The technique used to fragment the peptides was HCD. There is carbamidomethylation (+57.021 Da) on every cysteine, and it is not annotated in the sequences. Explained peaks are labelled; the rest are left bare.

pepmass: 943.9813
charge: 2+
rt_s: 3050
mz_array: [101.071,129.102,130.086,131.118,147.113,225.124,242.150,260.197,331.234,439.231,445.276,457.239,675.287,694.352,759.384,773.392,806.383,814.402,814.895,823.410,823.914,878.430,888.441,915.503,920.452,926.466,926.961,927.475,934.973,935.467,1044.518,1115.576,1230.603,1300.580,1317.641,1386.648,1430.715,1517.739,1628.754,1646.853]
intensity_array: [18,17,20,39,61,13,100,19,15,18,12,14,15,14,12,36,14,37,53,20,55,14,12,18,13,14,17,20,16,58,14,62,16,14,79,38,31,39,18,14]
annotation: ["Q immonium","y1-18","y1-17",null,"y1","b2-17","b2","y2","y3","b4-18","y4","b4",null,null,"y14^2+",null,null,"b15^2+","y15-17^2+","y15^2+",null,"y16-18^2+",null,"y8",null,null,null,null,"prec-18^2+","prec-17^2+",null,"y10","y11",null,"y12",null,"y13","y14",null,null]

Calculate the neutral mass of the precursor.
1885.948 Da, where the mass equals 2 times (m/z − 1.00728).

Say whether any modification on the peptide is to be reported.
No modification to report.

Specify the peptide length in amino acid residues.
Residue count: 17.

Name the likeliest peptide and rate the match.
LQQSISDAEQRGENALK [99%]

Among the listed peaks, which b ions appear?
b2, b4 and b15.